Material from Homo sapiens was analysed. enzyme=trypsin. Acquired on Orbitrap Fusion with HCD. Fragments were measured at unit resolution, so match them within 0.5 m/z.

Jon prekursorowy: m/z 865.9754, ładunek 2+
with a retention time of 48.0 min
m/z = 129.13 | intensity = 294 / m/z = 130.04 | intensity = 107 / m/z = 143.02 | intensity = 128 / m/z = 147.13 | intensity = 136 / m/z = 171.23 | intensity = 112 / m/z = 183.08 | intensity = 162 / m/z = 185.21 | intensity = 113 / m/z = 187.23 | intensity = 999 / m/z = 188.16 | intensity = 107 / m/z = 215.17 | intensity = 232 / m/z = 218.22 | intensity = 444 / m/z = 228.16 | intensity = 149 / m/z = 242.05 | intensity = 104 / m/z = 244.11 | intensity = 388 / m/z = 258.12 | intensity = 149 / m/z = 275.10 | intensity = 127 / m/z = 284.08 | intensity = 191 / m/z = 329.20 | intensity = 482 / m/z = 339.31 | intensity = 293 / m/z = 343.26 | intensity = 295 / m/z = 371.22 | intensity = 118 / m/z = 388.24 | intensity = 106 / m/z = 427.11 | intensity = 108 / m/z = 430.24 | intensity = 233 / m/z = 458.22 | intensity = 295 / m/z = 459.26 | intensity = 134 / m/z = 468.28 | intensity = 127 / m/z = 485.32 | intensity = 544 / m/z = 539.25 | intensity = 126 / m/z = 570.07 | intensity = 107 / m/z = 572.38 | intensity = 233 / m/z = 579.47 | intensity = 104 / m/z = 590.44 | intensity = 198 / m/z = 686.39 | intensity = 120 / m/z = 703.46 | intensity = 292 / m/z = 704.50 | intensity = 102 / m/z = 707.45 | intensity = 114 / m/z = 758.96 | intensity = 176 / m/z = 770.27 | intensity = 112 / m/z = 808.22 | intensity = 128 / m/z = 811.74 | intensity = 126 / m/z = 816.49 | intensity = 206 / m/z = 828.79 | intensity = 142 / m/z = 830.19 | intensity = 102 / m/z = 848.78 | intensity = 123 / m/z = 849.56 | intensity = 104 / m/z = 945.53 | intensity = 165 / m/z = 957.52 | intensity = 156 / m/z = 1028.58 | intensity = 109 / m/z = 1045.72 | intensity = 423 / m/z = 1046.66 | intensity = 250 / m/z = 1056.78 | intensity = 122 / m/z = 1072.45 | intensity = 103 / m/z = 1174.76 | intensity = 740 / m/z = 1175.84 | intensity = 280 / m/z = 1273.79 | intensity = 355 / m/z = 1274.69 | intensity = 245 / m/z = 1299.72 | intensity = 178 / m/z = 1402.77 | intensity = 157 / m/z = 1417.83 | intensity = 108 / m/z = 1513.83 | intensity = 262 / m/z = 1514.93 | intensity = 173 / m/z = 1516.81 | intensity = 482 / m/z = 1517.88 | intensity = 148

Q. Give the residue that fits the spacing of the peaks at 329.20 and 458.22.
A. The separation is 129.02, consistent with glutamate (E) at residue mass 129.04.

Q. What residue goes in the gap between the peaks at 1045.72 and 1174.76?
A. Difference 129.04, in line with glutamate (E) (residue mass 129.04).

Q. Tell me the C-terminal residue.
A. K, that is, lysine.

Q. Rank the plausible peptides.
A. TINEVETQILTRDAK [near certain, 99%]

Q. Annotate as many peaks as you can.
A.
  129.13 y1-H2O
  147.13 y1
  187.23 a2
  215.17 b2
  218.22 y2
  329.20 b3
  430.24 a4
  458.22 b4
  539.25 b5-H2O
  572.38 y5-H2O
  590.44 y5
  686.39 b6
  703.46 y6
  704.50 y6 iso1
  758.96 y13²⁺
  816.49 y7
  1028.58 b9
  1045.72 y9
  1046.66 y9 iso1
  1174.76 y10
  1175.84 y10 iso1
  1273.79 y11
  1274.69 y11 iso1
  1402.77 y12
  1513.83 b13
  1514.93 b13 iso1
  1516.81 y13
  1517.88 y13 iso1

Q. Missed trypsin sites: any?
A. The peptide has 1, after R12.

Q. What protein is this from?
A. Alpha-actinin-2 (ACTN2, P35609), residues 734 to 748.

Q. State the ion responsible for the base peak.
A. The peak at m/z 187.23 comes from a2, that is, the first 2 residues (TI), charge 1+, minus CO.